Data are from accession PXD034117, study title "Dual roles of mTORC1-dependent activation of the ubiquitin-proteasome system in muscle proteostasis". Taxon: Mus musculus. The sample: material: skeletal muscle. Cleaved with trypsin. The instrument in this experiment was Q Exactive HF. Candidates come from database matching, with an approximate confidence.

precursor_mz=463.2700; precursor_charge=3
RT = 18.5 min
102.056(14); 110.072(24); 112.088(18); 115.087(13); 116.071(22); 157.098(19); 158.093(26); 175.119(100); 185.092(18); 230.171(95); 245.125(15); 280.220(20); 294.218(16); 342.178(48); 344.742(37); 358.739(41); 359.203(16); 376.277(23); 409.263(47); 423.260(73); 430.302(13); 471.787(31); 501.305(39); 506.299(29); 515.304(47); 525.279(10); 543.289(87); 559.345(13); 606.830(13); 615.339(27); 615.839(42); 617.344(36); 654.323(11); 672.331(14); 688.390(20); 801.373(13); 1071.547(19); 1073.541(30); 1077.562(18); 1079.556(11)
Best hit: [TMT6plex]-K[TMT6plex]EEPSPSR [very strong, 99%]
Molecular formula: C54[13C]8H104N14[15N]2O19 | Mass error: +0.6 ppm | Intensity explained: 61% | Bonds covered: 6 of 7 | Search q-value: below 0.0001 | Protein match: Adenylyl cyclase-associated protein 2 (Cap2, Q9CYT6) | Residues: 253-260
Assigned peaks:
102.056(14) (immonium E); 110.072(24) (unknown); 112.088(18) (immonium R-NH3); 115.087(13) (unknown); 116.071(22) (unknown); 157.098(19) (PS-CO internal); 158.093(26) (y1-NH3); 175.119(100) (y1); 185.092(18) (PS internal); 230.171(95) (whole tag); 245.125(15) (y2-NH3); 280.220(20) (unknown); 294.218(16) (b1²⁺); 342.178(48) (y3-NH3); 344.742(37) (unknown); 358.739(41) (b2²⁺); 359.203(16) (y3); 376.277(23) (unknown); 409.263(47) (unknown); 423.260(73) (b3²⁺); 430.302(13) (unknown); 471.787(31) (b4²⁺); 501.305(39) (unknown); 506.299(29) (b5-H2O²⁺); 515.304(47) (b5²⁺); 525.279(10) (y5-H2O); 543.289(87) (y5); 559.345(13) (unknown); 606.830(13) (unknown); 615.339(27) (unknown); 615.839(42) (unknown); 617.344(36) (unknown); 654.323(11) (y6-H2O); 672.331(14) (y6); 688.390(20) (unknown); 801.373(13) (y7); 1071.547(19) (unknown); 1073.541(30) (unknown); 1077.562(18) (unknown); 1079.556(11) (unknown)